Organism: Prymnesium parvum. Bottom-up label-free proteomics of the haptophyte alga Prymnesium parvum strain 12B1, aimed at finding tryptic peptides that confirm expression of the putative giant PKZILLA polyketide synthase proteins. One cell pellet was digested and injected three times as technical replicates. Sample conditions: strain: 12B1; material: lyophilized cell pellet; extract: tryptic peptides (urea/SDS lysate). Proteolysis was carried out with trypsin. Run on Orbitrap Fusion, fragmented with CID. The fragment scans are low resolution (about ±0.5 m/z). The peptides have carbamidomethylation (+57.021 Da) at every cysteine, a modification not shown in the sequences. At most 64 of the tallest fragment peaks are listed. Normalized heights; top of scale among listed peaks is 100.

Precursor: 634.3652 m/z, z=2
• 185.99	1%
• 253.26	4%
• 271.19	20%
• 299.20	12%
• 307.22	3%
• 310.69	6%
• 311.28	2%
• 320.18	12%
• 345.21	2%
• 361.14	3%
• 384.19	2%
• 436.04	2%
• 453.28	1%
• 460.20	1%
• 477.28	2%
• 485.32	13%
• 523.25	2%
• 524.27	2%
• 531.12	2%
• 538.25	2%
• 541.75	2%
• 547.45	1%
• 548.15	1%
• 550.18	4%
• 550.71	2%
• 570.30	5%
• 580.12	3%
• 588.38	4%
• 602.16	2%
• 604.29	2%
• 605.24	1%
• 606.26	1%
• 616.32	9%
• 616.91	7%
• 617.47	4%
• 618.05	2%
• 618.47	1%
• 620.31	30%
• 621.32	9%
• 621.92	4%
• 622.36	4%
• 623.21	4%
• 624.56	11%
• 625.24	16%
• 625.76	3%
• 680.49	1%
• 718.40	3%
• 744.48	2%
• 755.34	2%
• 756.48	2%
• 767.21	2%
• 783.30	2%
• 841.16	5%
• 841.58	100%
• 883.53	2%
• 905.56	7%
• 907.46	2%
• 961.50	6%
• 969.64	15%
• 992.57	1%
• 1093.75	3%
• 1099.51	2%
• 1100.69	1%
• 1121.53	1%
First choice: GAGIKPGVQVWR, probability 99%
Modifications: none
Elemental formula: C58H94N18O14
Monoisotopic mass: 1266.7197 Da
Error: -3.0 ppm
Intensity explained: 49%
Cleavages seen: 6 of 11
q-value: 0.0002
Protein match: HP domain-containing protein (AB1Y20_017897, A0AB34JQ23)
Residues: 24-35
Taxon: Prymnesium parvum
Observed mass: 1266.716 Da
Fragment assignments:
  361.14 y2
  588.38 y4
  744.48 y6
  841.58 y7
  969.64 y8
  485.32 y8^2
  299.20 b4
  680.49 b8
  1093.75 b11
  271.19 a4
  625.24 precursor-H2O^2